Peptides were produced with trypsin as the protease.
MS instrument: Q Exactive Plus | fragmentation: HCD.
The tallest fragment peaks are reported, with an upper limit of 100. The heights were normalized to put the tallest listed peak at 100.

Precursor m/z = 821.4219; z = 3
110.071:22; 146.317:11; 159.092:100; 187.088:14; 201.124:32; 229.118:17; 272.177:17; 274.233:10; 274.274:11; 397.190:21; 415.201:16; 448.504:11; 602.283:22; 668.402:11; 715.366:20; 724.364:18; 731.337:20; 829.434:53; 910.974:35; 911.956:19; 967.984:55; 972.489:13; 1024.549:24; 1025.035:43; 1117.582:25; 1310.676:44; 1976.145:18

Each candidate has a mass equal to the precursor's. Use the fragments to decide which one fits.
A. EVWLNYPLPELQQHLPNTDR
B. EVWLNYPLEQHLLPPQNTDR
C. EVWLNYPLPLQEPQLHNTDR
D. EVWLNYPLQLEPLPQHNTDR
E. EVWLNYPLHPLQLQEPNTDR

E, peptide EVWLNYPLHPLQLQEPNTDR. Matched ions (b and y): 10 for A, 8 for B, 8 for C, 8 for D and 12 for E.

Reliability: high
Fragment assignments: 602.28 (y5); 731.34 (y6); 972.49 (y8); 1310.68 (y11); 724.36 (y12^2); 829.43 (y14^2); 910.97 (y15^2); 967.98 (y16^2); 1024.55 (y17^2); 1117.58 (y18^2); 229.12 (b2); 415.20 (b3); 715.37 (y12-18^2); 397.19 (b3-18); 201.12 (a2); 110.07 (imm. H); 159.09 (imm. W)